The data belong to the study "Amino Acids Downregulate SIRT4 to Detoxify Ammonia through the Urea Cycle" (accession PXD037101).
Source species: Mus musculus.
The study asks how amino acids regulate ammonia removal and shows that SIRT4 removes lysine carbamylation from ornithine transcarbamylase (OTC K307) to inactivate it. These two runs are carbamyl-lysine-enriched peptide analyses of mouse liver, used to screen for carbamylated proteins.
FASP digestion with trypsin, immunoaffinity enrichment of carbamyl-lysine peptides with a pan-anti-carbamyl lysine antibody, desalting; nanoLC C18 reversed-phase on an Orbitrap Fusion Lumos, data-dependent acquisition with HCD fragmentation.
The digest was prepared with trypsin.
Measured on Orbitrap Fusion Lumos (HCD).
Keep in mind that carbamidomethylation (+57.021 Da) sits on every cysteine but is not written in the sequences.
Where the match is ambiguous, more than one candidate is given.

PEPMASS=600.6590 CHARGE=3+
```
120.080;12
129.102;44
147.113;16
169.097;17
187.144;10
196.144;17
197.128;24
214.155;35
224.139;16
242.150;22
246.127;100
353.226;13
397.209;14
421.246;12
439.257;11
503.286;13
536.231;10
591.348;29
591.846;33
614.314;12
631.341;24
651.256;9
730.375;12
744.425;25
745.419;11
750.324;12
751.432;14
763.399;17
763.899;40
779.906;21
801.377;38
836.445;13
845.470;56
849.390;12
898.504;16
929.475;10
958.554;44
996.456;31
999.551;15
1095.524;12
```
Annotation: y4 at 536.231 | y5 +D at 651.256 | y6 +V at 750.324 | y7 +V at 849.390 | y8 +F at 996.456 | y9 +V at 1095.524 | y14++ at 779.906 | y15++ +L at 836.445 | b7++ at 353.226 | imm(F) at 120.080
Putative peptide: KLGAVVHVFVVDCSNR
Confidence: 99%
Could also be: none found
PTMs: only the fixed ones; Chemical formula: C79H130N24O22S; Precursor mass error: +2.2 ppm; Matched intensity: 16%; Bond coverage: 8 of 15; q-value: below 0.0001; Source protein: 17-beta-hydroxysteroid dehydrogenase 13 (Hsd17b13, Q8VCR2); Protein positions: 82-97; Protein's organism: Mus musculus